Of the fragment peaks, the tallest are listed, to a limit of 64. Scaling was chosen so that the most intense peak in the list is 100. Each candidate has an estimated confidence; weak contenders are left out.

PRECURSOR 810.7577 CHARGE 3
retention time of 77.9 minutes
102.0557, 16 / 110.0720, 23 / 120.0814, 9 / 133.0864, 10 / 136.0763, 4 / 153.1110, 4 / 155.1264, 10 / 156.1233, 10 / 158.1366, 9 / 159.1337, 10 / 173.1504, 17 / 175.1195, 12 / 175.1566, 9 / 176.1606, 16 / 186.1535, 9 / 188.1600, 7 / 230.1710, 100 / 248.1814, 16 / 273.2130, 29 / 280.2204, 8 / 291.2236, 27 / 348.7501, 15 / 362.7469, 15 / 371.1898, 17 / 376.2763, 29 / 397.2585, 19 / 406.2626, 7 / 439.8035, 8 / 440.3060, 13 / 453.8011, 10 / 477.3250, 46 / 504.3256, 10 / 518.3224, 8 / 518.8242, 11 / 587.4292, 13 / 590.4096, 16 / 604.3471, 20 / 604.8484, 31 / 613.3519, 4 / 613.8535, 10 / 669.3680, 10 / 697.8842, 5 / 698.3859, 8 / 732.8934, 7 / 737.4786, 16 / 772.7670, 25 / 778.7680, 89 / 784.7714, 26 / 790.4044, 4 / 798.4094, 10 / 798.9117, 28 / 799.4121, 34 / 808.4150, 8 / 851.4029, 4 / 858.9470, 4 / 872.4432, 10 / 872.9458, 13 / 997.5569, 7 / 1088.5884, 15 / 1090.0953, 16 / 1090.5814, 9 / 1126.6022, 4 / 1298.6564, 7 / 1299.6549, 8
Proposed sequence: [TMT6plex]-K[TMT6plex]HS[Phospho]LEGDEGSDFITK[TMT6plex] 99%
Error: +2.7 ppm
Backbone bonds with an ion: 6 of 14
Protein: Gamma-taxilin (Txlng, Q8BHN1)
Neutral mass: 2429.251 Da
Residues whose order the peaks leave open: S3-D11
Ions assigned: 102.0557: immonium E, 110.0720: immonium H, 120.0814: immonium F, 230.1710: tag ion, 362.7469: b2^2+, 376.2763: y1, 397.2585: b3-H3PO4^2+, 453.8011: b4-H3PO4^2+, 477.3250: y2, 518.3224: b5-H3PO4^2+, 587.4292: b1, 590.4096: y3, 604.3471: b7-H3PO4^2+, 737.4786: y4, 798.4094: b11-H3PO4^2+

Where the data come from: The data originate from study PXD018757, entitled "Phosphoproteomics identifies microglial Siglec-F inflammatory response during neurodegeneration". Sample organism: Mus musculus. Recorded for this sample: method: TMT labelled, phosphopeptide enrichment, LC-MS/MS. For digestion, trypsin was used. How were the ions fragmented? By HCD.